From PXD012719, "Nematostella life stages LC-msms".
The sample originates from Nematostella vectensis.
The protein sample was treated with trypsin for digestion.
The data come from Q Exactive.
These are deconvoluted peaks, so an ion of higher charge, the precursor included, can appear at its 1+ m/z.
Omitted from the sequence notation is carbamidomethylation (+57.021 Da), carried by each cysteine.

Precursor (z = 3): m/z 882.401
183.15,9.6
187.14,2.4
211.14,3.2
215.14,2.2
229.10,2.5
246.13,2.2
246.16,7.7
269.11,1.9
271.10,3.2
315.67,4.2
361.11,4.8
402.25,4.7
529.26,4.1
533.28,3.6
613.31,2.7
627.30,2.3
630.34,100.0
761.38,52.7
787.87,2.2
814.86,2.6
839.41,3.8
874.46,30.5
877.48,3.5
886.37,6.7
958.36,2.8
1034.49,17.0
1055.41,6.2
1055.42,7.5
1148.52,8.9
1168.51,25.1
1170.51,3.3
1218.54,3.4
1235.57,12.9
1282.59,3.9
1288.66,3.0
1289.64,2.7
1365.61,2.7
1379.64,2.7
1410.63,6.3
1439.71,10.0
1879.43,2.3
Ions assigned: 183.15 = a2, 211.14 = b2, 229.10 = MP internal, 246.16 = y2, 315.67 = y6²⁺, 402.25 = y4, 533.28 = y5, 613.31 = y6-NH3, 630.34 = y6, 761.38 = y7, 787.87 = y14-H2O²⁺, 874.46 = y8, 886.37 = b15²⁺, 1034.49 = y9, 1148.52 = y10, 1168.51 = b10, 1218.54 = y11-NH3, 1235.57 = y11, 1410.63 = b12
Interpretation: LPPKEEDEDDIESNCLMPMGVAR (0.99)
Chemical formula: C109H177N29O41S3 | Calculated monoisotopic mass: 2644.1819 Da | Matched intensity: 79% | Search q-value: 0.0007 | From protein: C2 domain-containing protein (NEMVEDRAFT_v1g98802, A7RZG6) | Position in protein: 141-163 | Taxon: Nematostella vectensis | Observed mass: 2644.181 Da